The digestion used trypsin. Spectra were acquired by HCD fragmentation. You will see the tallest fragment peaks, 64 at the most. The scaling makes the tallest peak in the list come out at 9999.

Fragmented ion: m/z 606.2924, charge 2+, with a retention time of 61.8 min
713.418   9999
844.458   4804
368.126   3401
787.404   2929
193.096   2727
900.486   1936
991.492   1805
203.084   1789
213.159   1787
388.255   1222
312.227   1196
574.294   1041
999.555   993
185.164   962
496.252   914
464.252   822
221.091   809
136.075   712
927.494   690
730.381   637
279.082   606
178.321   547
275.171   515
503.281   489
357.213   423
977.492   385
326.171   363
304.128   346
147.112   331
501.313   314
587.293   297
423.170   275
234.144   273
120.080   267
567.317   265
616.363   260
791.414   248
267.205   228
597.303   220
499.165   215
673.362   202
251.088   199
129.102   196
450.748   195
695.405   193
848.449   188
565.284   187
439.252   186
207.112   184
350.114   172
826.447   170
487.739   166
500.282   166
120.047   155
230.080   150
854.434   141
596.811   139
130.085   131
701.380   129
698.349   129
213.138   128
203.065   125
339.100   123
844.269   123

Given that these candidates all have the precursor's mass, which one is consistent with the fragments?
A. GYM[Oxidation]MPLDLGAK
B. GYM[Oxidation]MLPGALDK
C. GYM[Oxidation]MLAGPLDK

Answer: A

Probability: 99%
Peak annotations:
129.102: y1-H2O+
130.085: y1-NH3+
136.075: immonium Y
147.112: y1+
193.096: a2+
203.084: b2-H2O+
221.091: b2+
251.088: internal-M[Oxidation]M-CO
275.171: y3+
279.082: internal-M[Oxidation]M
304.128: b3-CH4SO+
326.171: internal-PLD
350.114: b3-H2O+
357.213: y7++
368.126: b3+
388.255: y4+
439.252: internal-PLDL
464.252: y9-CH4SO++
487.739: y9-NH3++
496.252: y9++
499.165: b4+
503.281: y5+
574.294: parent-CH4SO++
616.363: y6+
695.405: y7-H2O+
713.418: y7+
826.447: y8-H2O+
844.458: y8+
927.494: y9-CH4SO+
991.492: y9+